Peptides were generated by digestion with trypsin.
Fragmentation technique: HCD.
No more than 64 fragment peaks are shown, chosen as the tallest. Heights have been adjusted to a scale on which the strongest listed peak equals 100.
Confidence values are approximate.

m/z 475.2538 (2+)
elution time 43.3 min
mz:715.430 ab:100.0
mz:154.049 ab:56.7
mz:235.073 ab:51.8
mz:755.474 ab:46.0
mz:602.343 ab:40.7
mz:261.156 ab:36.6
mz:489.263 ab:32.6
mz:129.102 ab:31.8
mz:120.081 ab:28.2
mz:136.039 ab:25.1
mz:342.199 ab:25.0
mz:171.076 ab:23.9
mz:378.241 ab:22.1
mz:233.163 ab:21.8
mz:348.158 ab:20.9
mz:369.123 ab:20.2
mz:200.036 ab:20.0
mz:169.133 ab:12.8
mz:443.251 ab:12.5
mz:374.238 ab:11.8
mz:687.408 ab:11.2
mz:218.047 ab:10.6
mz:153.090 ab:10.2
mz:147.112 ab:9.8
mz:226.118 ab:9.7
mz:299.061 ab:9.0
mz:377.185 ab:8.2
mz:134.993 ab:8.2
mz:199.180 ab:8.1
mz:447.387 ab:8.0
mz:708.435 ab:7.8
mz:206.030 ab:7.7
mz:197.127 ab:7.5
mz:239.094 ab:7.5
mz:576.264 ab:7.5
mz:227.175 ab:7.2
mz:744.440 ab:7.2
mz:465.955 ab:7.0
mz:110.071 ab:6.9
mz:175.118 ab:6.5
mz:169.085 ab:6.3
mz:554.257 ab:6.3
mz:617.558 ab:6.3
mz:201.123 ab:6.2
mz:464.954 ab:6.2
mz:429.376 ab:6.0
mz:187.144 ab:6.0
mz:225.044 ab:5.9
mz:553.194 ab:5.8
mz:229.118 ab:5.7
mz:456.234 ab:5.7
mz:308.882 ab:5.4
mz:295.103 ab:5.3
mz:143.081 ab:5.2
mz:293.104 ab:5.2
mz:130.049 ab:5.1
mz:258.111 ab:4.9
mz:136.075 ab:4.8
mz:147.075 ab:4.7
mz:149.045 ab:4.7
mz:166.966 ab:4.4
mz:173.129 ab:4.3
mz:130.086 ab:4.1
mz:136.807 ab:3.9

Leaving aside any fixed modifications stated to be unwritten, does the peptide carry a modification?
Yes, it is modified: oxidation on M2.

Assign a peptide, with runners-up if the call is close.
SM(ox)LLDLNK
Reliability: 99%

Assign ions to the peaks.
{"129.102": "y1-H2O", "130.086": "y1-NH3", "147.112": "y1", "171.076": "b2-CH4SO", "235.073": "b2", "261.156": "y2", "342.199": "int. LLD", "348.158": "b3", "374.238": "y3", "443.251": "parent-CH4SO 2+", "489.263": "y4", "576.264": "b5", "602.343": "y5", "715.430": "y6"}

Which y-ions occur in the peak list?
y1, y2, y3, y4, y5 and y6.